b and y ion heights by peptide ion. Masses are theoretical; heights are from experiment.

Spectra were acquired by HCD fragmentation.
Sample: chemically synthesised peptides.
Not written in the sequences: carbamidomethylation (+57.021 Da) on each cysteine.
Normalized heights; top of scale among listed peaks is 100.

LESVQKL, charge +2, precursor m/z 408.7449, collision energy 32
(703.398,41) y6; (685.388,24) b6; (574.356,87) y5; (487.324,14) y4; (388.255,36) y3; (330.166,13) b3; (260.197,100) y2; (244.166,2) y4(2+); (243.134,73) b2; (132.102,34) y1

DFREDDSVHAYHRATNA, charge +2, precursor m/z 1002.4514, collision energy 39
(1341.629,10) y12; (1335.560,7) b11; (1226.603,45) y11; (1139.570,10) y10; (1101.460,15) b9; (1040.502,33) y9; (964.401,23) b8; (944.938,49) y16(2+); (903.443,38) y8; (900.906,18) b15(2+)
(865.332,7) b7; (832.406,30) y7; (778.300,72) b6; (669.343,21) y6; (663.273,100) b5; (586.752,18) b10(2+); (551.233,22) b9(2+); (548.246,52) b4; (532.284,23) y5; (419.204,19) b3
(263.103,21) b2

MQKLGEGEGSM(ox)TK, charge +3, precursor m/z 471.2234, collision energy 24
(1024.462,6) y10; (911.378,6) y9; (854.356,1) y8; (744.371,2) b7; (725.313,18) y7; (687.349,5) b6; (668.292,8) y6; (640.811,85) y12(2+); (576.782,100) y11(2+); (558.307,3) b5
(539.249,50) y5; (512.734,5) y10(2+); (501.285,4) b4; (482.228,6) y4; (437.210,12) b8(2+); (395.196,2) y3; (388.201,2) b3; (372.689,2) b7(2+); (363.160,4) y7(2+); (344.178,6) b6(2+)
(270.128,3) y5(2+); (260.106,19) b2; (248.160,3) y2; (147.113,3) y1

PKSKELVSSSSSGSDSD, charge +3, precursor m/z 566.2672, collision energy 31
(1043.573,5) b10; (869.509,6) b8; (782.477,15) b7; (782.378,11) b16(2+); (738.862,100) b15(2+); (683.409,11) b6; (681.349,27) b14(2+); (637.833,28) b13(2+); (609.322,14) b12(2+); (565.806,44) b11(2+)
(478.774,10) b9(2+); (435.258,10) b8(2+); (391.742,29) b7(2+); (342.208,4) b6(2+); (336.104,6) y3; (226.155,12) b2; (221.077,78) y2; (134.045,45) y1

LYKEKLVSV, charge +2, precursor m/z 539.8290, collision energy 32
(965.567,17) y8; (961.572,5) b8; (874.540,30) b7; (802.503,82) y7; (775.471,17) b6; (674.408,35) y6; (662.387,15) b5; (545.366,16) y5; (534.292,13) b4; (483.287,45) y8(2+)
(437.773,12) b7(2+); (417.271,2) y4; (405.250,4) b3; (401.755,40) y7(2+); (388.239,4) b6(2+); (304.187,5) y3; (277.155,20) b2; (205.118,100) y2; (118.086,20) y1

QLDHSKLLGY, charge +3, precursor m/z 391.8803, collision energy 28
(680.398,15) y6; (593.366,6) y5; (581.268,12) b5; (523.287,15) y9(2+); (496.780,6) b9(2+); (494.236,1) b4; (466.745,19) y8(2+); (465.271,13) y4; (352.187,6) y3; (247.622,3) b4(2+)
(239.103,66) y2; (182.081,100) y1

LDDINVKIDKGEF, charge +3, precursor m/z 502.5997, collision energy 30
(1049.563,6) y9; (935.520,5) y8; (836.451,17) y7; (798.436,3) b7; (708.356,11) y6; (696.854,100) y12(2+); (639.340,44) y11(2+); (595.272,7) y5; (581.827,17) y10(2+); (525.285,13) y9(2+)
(480.245,4) y4; (468.263,2) y8(2+); (418.729,2) y7(2+); (352.150,1) y3; (344.145,10) b3; (229.118,15) b2; (166.086,8) y1

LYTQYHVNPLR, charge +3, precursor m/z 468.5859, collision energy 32
(1026.548,9) y8; (898.489,82) y7; (735.426,98) y6; (645.833,35) y10(2+); (615.319,7) b10(2+); (598.367,100) y5; (564.301,92) y9(2+); (513.778,8) y8(2+); (510.251,4) b8(2+); (506.261,1) b4
(499.299,79) y4; (449.748,43) y7(2+); (385.256,41) y3; (368.217,54) y6(2+); (288.203,2) y2; (277.155,15) b2; (193.132,1) y3(2+); (175.119,32) y1

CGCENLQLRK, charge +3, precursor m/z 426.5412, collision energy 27
(900.526,5) y7; (771.484,9) y6; (734.260,5) b6; (657.441,14) y5; (621.176,26) b5; (559.293,100) y9(2+); (544.357,60) y4; (530.782,67) y8(2+); (507.133,9) b4; (450.767,37) y7(2+)
(416.298,40) y3; (386.245,19) y6(2+); (378.090,19) b3; (329.224,14) y5(2+); (303.214,9) y2; (272.682,5) y4(2+); (218.059,21) b2; (147.113,12) y1

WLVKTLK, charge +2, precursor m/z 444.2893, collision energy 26
(741.466,5) b6; (701.492,45) y6; (628.382,3) b5; (588.408,100) y5; (527.334,1) b4; (489.340,17) y4; (399.239,3) b3; (361.245,16) y3; (351.250,4) y6(2+); (300.171,32) b2
(260.197,6) y2; (147.113,24) y1

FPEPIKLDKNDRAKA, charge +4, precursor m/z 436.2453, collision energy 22
(684.902,14) y12(2+); (532.302,100) y14(3+); (515.786,4) y9(2+); (499.951,11) y13(3+); (456.937,14) y12(3+)

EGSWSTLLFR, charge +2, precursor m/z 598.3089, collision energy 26
(1066.568,3) y9; (1009.547,8) y8; (922.515,22) y7; (736.435,100) y6; (649.403,51) y5; (548.355,26) y4; (547.215,1) b5; (505.277,1) y8(2+); (461.761,5) y7(2+); (460.183,2) b4
(435.271,34) y3; (322.187,30) y2; (187.071,5) b2; (175.119,10) y1

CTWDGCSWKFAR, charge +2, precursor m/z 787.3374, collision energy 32
(1413.637,5) y11; (1328.519,2) b10; (1312.589,69) y10; (1126.510,98) y9; (1011.483,100) y8; (954.461,19) y7; (867.276,2) b7; (794.431,34) y6; (707.399,9) y5; (707.322,14) y11(2+)
(656.798,41) y10(2+); (620.213,3) b5; (563.759,13) y9(2+); (563.192,12) b4; (521.319,23) y4; (506.245,24) y8(2+); (448.165,7) b3; (393.224,41) y3; (262.086,61) b2; (246.156,23) y2
(175.119,28) y1